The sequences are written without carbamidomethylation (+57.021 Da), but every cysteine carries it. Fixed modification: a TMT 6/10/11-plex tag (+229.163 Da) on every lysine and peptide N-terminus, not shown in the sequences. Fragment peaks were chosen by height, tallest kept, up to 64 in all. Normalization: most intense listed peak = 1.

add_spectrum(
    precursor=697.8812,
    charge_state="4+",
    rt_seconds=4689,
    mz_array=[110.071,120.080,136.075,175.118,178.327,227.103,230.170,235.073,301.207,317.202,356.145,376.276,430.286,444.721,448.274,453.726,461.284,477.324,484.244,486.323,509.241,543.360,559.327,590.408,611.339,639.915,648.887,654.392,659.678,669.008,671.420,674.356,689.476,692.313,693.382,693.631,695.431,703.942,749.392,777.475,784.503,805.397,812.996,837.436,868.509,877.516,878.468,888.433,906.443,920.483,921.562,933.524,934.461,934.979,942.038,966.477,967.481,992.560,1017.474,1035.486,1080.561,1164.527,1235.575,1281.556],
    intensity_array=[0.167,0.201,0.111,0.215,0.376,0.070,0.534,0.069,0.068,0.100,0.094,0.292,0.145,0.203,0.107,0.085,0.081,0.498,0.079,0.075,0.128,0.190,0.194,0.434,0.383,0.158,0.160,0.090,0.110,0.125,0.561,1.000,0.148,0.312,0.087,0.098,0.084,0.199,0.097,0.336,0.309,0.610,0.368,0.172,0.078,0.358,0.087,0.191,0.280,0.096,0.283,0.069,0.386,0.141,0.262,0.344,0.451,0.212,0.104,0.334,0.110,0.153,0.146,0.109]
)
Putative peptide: SIEDMTEEAFQKHIQALAIR
Conf.: confident, 99%
Modifications: only the fixed ones
Formula: C117[13C]8H204N30[15N]2O37S
Calculated mass: 2787.4995 Da
Precursor error: -1.4 ppm
Matched intensity: 60%
Cleavages seen: 16 of 19
Precursor neutral mass: 2787.496 Da
Peak annotations: [(110.071, "Imm-H"), (120.080, "Imm-F"), (175.118, "y1"), (230.170, "intact tag"), (317.202, "b1"), (430.286, "b2"), (461.284, "y8^2+"), (486.323, "internal-QK"), (543.360, "y5"), (559.327, "b3"), (639.915, "y9^2+"), (654.392, "y6-NH3"), (669.008, "b13^3+"), (671.420, "y6"), (674.356, "b4"), (693.382, "precursor-H2O^4+"), (693.631, "precursor-NH3^4+"), (695.431, "y10-NH3^2+"), (703.942, "y10^2+"), (749.392, "b15^3+"), (777.475, "y11^2+"), (784.503, "y7"), (805.397, "b5"), (812.996, "y12^2+"), (868.509, "y13-H2O^2+"), (877.516, "y13^2+"), (888.433, "b6-H2O"), (906.443, "b6"), (921.562, "y8"), (933.524, "y14-NH3^2+"), (942.038, "y14^2+"), (992.560, "y15^2+"), (1017.474, "b7-H2O"), (1035.486, "b7"), (1164.527, "b8"), (1235.575, "b9")]
Likely co-fragmented peptide: AFYPEEISSM[Oxidation]VLTK (3+), giving y1 376.276, b2 448.274, y2 477.324, y3 590.408, b3 611.339, y4 689.476, b5 837.436, b6 966.477

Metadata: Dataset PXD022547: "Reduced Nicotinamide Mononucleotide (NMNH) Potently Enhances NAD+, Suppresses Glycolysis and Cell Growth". The sample under study is from Homo sapiens. Conditions of this sample: material: cultured cells. The peptides result from digestion with trypsin. Instrument = Orbitrap Fusion Lumos; fragmentation = HCD.